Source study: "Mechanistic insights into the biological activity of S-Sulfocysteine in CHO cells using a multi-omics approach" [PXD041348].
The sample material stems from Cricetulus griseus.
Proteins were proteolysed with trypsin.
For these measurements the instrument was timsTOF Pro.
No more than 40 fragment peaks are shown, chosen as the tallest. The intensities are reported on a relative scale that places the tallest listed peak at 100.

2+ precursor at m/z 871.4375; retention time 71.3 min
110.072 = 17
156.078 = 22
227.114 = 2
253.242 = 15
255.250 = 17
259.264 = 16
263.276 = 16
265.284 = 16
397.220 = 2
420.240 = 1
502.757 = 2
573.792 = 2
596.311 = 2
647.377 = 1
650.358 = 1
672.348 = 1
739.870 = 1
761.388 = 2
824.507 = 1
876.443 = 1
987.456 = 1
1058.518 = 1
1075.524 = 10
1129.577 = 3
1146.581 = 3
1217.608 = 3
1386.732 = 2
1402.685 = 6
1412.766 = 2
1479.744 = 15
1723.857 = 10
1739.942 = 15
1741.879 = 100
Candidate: [TMTpro]-DLNDNQAAAQGLAH, very high
Mods: a TMTpro tag on the N-terminus
Elemental formula: C66[13C]7H117N21[15N]2O26
Theoretical neutral mass: 1740.8716 Da
Precursor mass error: -6.4 ppm
Matched intensity: 56%
Cleavages seen: 10 of 13
Observed mass: 1740.860 Da
Termini: one end was not made by the enzyme
Annotated peaks:
110.072 = 17 "imm(H)"
156.078 = 22 "y1+"
227.114 = 2 "y2+"
253.242 = 15 "?"
255.250 = 17 "?"
259.264 = 16 "?"
263.276 = 16 "?"
265.284 = 16 "?"
397.220 = 2 "y4+"
420.240 = 1 "b1+"
502.757 = 2 "?"
573.792 = 2 "?"
596.311 = 2 "y6+"
647.377 = 1 "b3+"
650.358 = 1 "?"
672.348 = 1 "?"
739.870 = 1 "?"
761.388 = 2 "?"
824.507 = 1 "?"
876.443 = 1 "b5+"
987.456 = 1 "b6-NH3+"
1058.518 = 1 "b7-NH3+"
1075.524 = 10 "b7+"
1129.577 = 3 "?"
1146.581 = 3 "b8+"
1217.608 = 3 "b9+"
1386.732 = 2 "?"
1402.685 = 6 "b11+"
1412.766 = 2 "?"
1479.744 = 15 "?"
1723.857 = 10 "?"
1739.942 = 15 "?"
1741.879 = 100 "precursor+"